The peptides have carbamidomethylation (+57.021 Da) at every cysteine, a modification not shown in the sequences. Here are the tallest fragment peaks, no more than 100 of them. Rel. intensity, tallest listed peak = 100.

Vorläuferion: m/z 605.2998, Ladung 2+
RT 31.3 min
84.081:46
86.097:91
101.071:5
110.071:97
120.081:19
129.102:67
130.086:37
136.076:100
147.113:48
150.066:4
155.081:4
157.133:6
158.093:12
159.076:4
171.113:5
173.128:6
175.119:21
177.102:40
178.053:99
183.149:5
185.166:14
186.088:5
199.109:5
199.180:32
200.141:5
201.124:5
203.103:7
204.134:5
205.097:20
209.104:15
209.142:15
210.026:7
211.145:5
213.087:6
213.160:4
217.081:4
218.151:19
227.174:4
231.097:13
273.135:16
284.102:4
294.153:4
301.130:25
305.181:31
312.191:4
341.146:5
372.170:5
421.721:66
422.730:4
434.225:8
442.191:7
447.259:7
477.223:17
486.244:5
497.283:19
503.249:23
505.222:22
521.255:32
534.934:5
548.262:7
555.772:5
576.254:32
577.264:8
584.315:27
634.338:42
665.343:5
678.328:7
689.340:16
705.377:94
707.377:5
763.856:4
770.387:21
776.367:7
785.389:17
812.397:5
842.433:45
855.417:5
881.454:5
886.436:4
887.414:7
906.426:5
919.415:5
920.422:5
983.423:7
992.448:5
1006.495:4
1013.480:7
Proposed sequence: GFYHAISESAK (near certain)
PTMs: none; Formula: C55H80N14O17; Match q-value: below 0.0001; Protein: Glycine dehydrogenase (decarboxylating) (gcvP, A0A9R0NTK0); Residues: 200-210
Peak assignments: {"imm K-NH3": 84.08, "imm L/I": 86.10, "imm H": 110.07, "imm F": 120.08, "y1-H2O+": 129.10, "y1-NH3+": 130.09, "imm Y": 136.08, "y1+": 147.11, "internal SA": 159.08, "a2+": 177.10, "y2-H2O+": 200.14, "y2-NH3+": 201.12, "b2+": 205.10, "internal HA": 209.10, "internal SE": 217.08, "y2+": 218.15, "internal YH-CO": 273.14, "internal YH": 301.13, "y3+": 305.18, "y8++": 421.72, "y4+": 434.23, "a4+": 477.22, "y9++": 503.25, "b4+": 505.22, "y5+": 521.26, "a5+": 548.26, "b5+": 576.25, "y6+": 634.34, "b6+": 689.34, "y7+": 705.38, "b7+": 776.37, "y8+": 842.43, "b8-H2O+": 887.41, "b9+": 992.45}

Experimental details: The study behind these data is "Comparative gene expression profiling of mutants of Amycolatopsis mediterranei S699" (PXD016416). This sample is of Amycolatopsis mediterranei S699 origin. Cleaved with trypsin. Spectra from Q Exactive.